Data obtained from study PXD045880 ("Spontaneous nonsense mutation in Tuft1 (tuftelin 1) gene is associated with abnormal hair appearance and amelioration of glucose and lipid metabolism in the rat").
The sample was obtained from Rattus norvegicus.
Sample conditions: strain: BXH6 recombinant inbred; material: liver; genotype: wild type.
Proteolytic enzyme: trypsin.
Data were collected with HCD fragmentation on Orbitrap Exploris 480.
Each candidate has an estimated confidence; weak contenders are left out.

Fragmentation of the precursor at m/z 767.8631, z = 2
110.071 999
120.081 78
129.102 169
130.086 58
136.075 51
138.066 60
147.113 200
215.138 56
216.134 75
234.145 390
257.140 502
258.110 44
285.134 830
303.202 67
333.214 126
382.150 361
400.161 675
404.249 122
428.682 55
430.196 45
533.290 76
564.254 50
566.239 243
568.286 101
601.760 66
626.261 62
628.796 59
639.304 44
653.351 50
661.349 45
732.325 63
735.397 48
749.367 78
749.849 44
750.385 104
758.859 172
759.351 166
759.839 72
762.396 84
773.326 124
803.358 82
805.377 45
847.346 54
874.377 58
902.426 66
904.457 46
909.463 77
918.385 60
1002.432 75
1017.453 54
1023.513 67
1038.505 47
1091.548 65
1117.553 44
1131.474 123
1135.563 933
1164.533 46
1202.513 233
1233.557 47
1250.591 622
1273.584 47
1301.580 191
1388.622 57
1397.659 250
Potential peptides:
1. HFDPEFTQEAVSK: 0.99
Modified residues: none; Bonds covered: 12 of 12; Protein match: Serine/threonine-protein kinase Sgk2 (Sgk2, Q8R4U9); Residues: 321-333; Measured neutral mass: 1533.712 Da; Order not fixed by the main ion series: none
Peak identities: {"imm H": 110.071, "y10": 1135.563, "b2": 285.134, "b3": 400.161, "y11": 1250.591, "a2": 257.140, "y2": 234.145, "b3-H2O": 382.150, "y12": 1397.659, "b9 2+": 566.239, "b10": 1202.513, "y1": 147.113, "b11": 1301.580, "precursor-H2O 2+": 758.859, "y1-H2O": 129.102, "precursor-NH3 2+": 759.351, "y3": 333.214, "b6": 773.326, "b9": 1131.474, "y4": 404.249, "y10 2+": 568.286, "y7": 762.396, "imm F": 120.081, "y8": 909.463, "y5": 533.290, "y2-H2O": 216.134, "b8": 1002.432, "b10 2+": 601.760, "internal PEFTQE": 732.325, "b5": 626.261, "b7": 874.377, "y1-NH3": 130.086, "b12": 1388.622, "b7-H2O 2+": 428.682, "y11-NH3": 1233.557, "y9": 1038.505, "a11": 1273.584, "internal TQEA": 430.196, "y6": 661.349, "y10-H2O": 1117.553, "internal QE": 258.110}